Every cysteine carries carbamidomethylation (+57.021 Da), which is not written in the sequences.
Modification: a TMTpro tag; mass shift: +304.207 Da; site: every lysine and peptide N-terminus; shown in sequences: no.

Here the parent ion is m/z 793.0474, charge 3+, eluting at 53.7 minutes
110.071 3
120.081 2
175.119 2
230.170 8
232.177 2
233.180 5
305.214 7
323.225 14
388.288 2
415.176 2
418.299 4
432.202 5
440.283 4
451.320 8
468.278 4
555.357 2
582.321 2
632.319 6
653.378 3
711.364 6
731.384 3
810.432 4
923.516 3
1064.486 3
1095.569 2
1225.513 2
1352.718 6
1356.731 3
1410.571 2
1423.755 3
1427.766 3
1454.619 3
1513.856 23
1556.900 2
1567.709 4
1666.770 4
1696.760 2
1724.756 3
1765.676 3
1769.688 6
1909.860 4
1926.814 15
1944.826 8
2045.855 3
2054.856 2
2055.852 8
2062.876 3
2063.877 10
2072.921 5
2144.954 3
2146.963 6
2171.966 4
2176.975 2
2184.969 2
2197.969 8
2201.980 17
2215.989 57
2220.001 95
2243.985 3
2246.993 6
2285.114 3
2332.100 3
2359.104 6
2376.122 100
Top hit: YNEVLTQCCTESDK with a sodium ion in place of a proton (+21.982 Da); the site is not settled - low
Peak labels: {"305.214": "cleaved tag", "440.283": "a1", "451.320": "y1", "468.278": "b1", "582.321": "b2", "653.378": "y3", "711.364": "b3", "810.432": "b4", "923.516": "b5", "1225.513": "y7", "1454.619": "y9", "1567.709": "y10", "1666.770": "y11", "1696.760": "a11", "1724.756": "b11", "1909.860": "y13", "1926.814": "b13"}

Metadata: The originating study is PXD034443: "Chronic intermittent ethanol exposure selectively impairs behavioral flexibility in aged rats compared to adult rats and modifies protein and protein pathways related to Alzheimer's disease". Taxon: Rattus norvegicus. Experimental condition: material: hippocampus; time: aged (70 weeks old at start); tmt mix: ethanol gavage and water gavage rats; fraction: 20. Enzyme: trypsin. Which instrument? Q Exactive HF.